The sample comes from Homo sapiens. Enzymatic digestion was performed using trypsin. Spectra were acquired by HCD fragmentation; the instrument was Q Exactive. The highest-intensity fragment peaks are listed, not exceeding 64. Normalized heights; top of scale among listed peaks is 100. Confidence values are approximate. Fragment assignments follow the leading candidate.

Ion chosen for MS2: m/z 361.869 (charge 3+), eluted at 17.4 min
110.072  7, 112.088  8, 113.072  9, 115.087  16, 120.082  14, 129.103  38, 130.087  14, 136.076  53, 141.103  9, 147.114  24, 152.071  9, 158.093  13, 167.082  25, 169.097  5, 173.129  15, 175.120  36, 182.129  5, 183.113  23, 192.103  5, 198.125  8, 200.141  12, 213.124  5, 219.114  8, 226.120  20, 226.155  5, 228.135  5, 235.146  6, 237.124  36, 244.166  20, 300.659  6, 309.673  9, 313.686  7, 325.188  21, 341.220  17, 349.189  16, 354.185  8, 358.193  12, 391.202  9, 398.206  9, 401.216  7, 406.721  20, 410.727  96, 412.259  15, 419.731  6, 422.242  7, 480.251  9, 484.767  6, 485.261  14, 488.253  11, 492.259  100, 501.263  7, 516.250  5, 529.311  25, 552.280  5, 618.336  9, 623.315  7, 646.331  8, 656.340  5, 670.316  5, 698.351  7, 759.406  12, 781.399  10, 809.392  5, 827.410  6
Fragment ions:
175.120 → y1 +R
759.406 → y6
226.120 → b2 +QP
325.188 → b3 +V
618.336 → b5 +HR
309.673 → b5^2
406.721 → b7^2 +GH
158.093 → y1-17
398.206 → b7-17^2
198.125 → a2
110.072 → immonium H
112.088 → immonium R-17
Interpretation: QPVHRGHPR
Assignment confidence: low, 40%
Competing matches: AAQPSPSTVPK via the M+1 peak (very low, 10%)
More than one peptide fits the precursor and some of the fragments.
Neutral mass: 1082.585 Da